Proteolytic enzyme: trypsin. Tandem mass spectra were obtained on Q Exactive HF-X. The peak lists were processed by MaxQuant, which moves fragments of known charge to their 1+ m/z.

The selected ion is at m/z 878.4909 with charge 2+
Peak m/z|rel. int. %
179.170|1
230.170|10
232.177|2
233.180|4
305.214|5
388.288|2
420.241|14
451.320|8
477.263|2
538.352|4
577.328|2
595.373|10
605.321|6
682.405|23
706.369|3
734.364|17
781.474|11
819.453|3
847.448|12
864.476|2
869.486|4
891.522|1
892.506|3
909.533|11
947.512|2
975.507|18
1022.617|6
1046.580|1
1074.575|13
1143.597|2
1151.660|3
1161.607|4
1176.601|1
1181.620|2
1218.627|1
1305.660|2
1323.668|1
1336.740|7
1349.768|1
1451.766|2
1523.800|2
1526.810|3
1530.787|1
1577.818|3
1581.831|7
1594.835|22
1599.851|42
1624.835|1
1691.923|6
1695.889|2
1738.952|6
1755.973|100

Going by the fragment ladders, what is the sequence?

The precursor at m/z 878.4909, charge 2+, has a neutral mass of 1754.967 Da.

y series (read from the C-terminus; start 19.018, water plus a proton):
y1 451.320: +432.302 = K(+304.21)
y2 538.352: +87.032 = S
y3 595.373: +57.021 = G
y4 682.405: +87.032 = S
y5 781.474: +99.069 = V
y6 909.533: +128.059 = Q
y7 1022.617: +113.084 = L/I
y8 1151.660: +129.043 = E
y10 1336.740: +185.080 = possibly A + N, or G + Q (order not shown)
Taking the last y ion from MH+ leaves 419.23 = maybe D, after taking off the terminal +304.21

b series (read from the N-terminus; start 1.007, a proton):
b1 420.241: +419.234 = maybe D, after taking off the terminal +304.21
b2 477.263: +57.022 = G
b3 605.321: +128.058 = Q
b4 734.364: +129.043 = E
b5 847.448: +113.084 = L/I
b6 975.507: +128.059 = Q
b7 1074.575: +99.068 = V
b8 1161.607: +87.032 = S
b9 1218.627: +57.020 = G
b10 1305.660: +87.033 = S
What is left from the last b ion to MH+ less water: 432.30 = K(+304.21)

The steps fix (419.234 Da)GQELQVSGSK[TMTpro], where a mass stands for residues that they leave open. L = Leu or Ile.

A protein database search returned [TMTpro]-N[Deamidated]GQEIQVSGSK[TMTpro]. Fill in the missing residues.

- [TMTpro]-N[Deamidated]: calculated 419.234, observed 419.234
Total: 1754.966 Da calculated, 1754.967 Da from the precursor.

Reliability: 99%
Annotated peaks: 305.214 = tag ion, 420.241 = b(1), 451.320 = y(1), 477.263 = b(2), 538.352 = y(2), 577.328 = a(3), 595.373 = y(3), 605.321 = b(3), 682.405 = y(4), 706.369 = a(4), 734.364 = b(4), 781.474 = y(5), 819.453 = a(5), 847.448 = b(5), 869.486 = parent-H2O(2+), 891.522 = y(6)-H2O, 892.506 = y(6)-NH3, 909.533 = y(6), 947.512 = a(6), 975.507 = b(6), 1022.617 = y(7), 1046.580 = a(7), 1074.575 = b(7), 1143.597 = b(8)-H2O, 1151.660 = y(8), 1161.607 = b(8), 1218.627 = b(9), 1305.660 = b(10), 1336.740 = y(10), 1755.973 = parent